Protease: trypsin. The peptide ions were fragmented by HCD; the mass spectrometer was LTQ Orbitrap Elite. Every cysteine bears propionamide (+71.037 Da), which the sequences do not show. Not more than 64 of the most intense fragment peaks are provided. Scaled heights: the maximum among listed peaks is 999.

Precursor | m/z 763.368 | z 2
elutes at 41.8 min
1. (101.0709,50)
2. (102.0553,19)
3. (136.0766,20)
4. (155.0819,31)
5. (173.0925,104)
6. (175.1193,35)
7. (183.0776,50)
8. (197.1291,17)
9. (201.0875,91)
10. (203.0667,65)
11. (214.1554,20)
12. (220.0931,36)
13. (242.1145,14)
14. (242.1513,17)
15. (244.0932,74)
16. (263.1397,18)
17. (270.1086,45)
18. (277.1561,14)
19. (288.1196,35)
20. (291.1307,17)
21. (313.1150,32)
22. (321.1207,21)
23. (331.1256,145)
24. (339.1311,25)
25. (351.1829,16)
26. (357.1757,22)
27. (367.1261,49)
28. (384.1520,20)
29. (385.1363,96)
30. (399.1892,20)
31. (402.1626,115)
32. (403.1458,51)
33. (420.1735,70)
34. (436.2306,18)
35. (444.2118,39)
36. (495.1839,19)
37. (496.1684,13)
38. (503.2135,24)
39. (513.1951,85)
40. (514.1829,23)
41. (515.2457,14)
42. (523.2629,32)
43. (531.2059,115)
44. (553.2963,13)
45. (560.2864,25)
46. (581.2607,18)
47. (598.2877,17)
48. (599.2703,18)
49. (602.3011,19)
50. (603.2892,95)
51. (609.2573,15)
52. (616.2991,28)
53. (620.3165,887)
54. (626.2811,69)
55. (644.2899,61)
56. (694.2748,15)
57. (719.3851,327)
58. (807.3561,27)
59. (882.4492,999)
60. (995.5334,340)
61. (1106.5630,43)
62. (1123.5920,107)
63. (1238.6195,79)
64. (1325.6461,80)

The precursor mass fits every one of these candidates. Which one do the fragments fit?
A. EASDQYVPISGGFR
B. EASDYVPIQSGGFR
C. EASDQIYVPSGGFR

Answer: C

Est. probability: 99%
Peak assignments: immonium Q 101.07; a1+ 102.06; immonium Y 136.08; a2+ 173.09; y1+ 175.12; b2-H2O+ 183.08; internal-VP 197.13; b2+ 201.09; internal-SD 203.07; internal-QI-CO 214.16; internal-PSG 242.11; internal-QI 242.15; internal-DQ 244.09; internal-YV 263.14; b3-H2O+ 270.11; internal-IY 277.16; b3+ 288.12; internal-SDQ-H2O 313.12; internal-SDQ 331.13; internal-DQI 357.18; b4-H2O+ 385.14; internal-ASDQ 402.16; b4+ 403.15; y4+ 436.23; internal-SDQI 444.21; a5+ 503.21; b5-H2O+ 513.20; b5-NH3+ 514.18; y5+ 523.26; b5+ 531.21; y10-H2O++ 553.30; y6-H2O+ 602.30; y6-NH3+ 603.29; a6+ 616.30; y6+ 620.32; b6-H2O+ 626.28; b6+ 644.29; y7+ 719.39; b7+ 807.36; y8+ 882.45; y9+ 995.53; y10-NH3+ 1106.56; y10+ 1123.59; y11+ 1238.62; y12+ 1325.65